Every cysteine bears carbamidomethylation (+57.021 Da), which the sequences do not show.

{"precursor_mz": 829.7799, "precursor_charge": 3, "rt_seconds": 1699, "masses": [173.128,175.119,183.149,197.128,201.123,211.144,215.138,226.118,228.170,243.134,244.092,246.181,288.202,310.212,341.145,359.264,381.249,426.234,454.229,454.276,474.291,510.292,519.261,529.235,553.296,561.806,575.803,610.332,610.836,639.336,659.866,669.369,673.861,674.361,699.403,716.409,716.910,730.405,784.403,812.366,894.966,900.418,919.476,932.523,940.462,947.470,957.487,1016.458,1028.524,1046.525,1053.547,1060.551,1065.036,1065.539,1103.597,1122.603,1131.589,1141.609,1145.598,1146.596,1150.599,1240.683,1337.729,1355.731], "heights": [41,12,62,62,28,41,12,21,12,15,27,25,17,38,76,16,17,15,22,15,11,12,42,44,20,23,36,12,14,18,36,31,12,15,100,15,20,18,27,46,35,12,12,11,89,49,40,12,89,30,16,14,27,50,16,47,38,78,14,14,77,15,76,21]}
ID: DQERPWKPLPVLAEEPQDIVK, 0.99
PTMs: none; Calculated mass: 2486.3169 Da
Explained peaks:
ion	m/z
internal-PL-CO	183.149
internal-PV	197.128
internal-PL	211.144
internal-PQ	226.118
y(2)-H2O	228.170
b(2)	244.092
y(2)	246.181
internal-LPV	310.212
internal-PQD	341.145
y(3)	359.264
internal-PVLA	381.249
internal-PQDI	454.229
y(4)	474.291
internal-PVLAE	510.292
b(8)^2	519.261
b(4)	529.235
internal-PQDIV	553.296
b(9)^2	575.803
internal-PVLAEE	639.336
y(12)^2	669.369
b(11)^2	673.861
b(11)^2 isotope	674.361
y(6)	699.403
y(13)-H2O^2	716.910
b(12)^2	730.405
b(6)	812.366
b(15)^2	894.966
b(7)	940.462
y(8)	957.487
y(9)	1028.524
b(18)^2	1065.036
b(18)^2 isotope	1065.539
a(9)	1122.603
y(10)	1141.609
b(9)	1150.599
y(11)	1240.683
y(12)	1337.729

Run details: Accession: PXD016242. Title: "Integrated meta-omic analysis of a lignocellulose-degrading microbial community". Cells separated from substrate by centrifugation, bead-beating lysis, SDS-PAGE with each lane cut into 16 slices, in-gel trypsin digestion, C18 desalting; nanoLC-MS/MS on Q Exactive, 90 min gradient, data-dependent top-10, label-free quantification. Experimental condition: organism: SEM1b microbial consortium (Ruminiclostridium thermocellum, Coprothermobacter proteolyticus, Methanothermobacter thermautotrophicus and others); material: cells from culture; medium: spruce cellulose medium; time: 18 h. Protein cleavage by trypsin. Fragment spectra were generated by HCD and measured on Q Exactive.